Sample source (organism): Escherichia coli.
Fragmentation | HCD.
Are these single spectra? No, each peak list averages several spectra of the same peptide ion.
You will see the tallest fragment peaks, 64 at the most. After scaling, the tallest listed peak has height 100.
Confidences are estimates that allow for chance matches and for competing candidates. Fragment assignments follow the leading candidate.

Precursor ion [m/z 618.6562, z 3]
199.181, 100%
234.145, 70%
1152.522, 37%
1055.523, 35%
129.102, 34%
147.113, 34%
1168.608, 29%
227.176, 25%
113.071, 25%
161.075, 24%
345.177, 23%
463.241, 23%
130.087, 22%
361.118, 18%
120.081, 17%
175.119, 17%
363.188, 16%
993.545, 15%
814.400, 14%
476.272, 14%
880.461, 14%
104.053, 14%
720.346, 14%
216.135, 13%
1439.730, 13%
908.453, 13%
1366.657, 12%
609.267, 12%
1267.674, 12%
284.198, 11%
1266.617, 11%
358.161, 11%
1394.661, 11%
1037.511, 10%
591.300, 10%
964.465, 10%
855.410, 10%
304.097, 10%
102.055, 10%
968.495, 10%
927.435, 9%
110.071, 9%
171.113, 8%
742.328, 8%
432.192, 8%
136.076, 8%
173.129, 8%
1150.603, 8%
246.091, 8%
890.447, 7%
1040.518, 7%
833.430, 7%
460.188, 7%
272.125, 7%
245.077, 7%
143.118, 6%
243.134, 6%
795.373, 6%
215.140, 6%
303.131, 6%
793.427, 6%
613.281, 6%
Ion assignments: 147.113: y1 +K, 234.145: y2 +S, 363.188: y3 +E, 476.272: y4 +I, 591.300: y5 +D, 742.328: y6 +E[+21.9819], 855.410: y7 +I, 968.495: y8 +L, 1055.523: y9 +S, 1168.608: y10 +L, 1267.674: y11 +V, 1439.730: y13 +GD, 814.400: y15^2 +GM, 227.176: b2 +IL, 284.198: b3 +G, 129.102: y1-18, 130.087: y1-17, 216.135: y2-18, 345.177: y3-18, 1037.511: y9-18, 1150.603: y10-18, 199.181: a2, 143.118: internal LG-28, 171.113: internal LG, 215.140: internal IE-28, 243.134: internal IE, 246.091: internal GMG, 272.125: internal GDV, 304.097: internal MGD, 358.161: internal DIE, 361.118: internal GMGD, 102.055: immonium E, 104.053: immonium M
Best candidate: ILGMGDVLSLIEDIESK + a sodium ion in place of a proton (+21.982 Da) (site open) (prob. 0.99)
Protein match: Signal recognition particle protein (ffh, P0AGD7)
Position in protein: 294-310
Protein's organism: Escherichia coli